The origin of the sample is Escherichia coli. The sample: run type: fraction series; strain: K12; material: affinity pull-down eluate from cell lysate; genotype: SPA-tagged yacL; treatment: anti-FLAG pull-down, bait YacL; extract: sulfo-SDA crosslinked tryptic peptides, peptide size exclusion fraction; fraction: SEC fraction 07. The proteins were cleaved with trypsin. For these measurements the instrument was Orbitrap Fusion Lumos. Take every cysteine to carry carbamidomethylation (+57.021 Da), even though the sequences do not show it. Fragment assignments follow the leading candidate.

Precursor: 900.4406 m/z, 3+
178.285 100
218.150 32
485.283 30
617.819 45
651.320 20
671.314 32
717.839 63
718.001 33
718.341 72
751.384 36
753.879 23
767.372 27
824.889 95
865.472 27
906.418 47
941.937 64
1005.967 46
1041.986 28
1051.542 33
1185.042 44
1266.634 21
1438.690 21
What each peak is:
ion	m/z
y2	218.150
y10	1051.542
b4	485.283
b6	751.384
b13²⁺	717.839
b14²⁺	767.372
b15²⁺	824.889
b16²⁺	906.418
b17²⁺	941.937
b18²⁺	1005.967
b22²⁺	1185.042
b12-H2O²⁺	651.320
b13²⁺ 13C	718.341
Sequence: RKAEEHISSSHGDVDYAQASAELAK (90%)
Calculated mass: 2698.2947 Da
Mass error: +2.0 ppm
Matched intensity: 65%
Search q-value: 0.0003
Protein match: ATP synthase epsilon chain (atpC, P58646)
Protein positions: 100-124
Species: Escherichia coli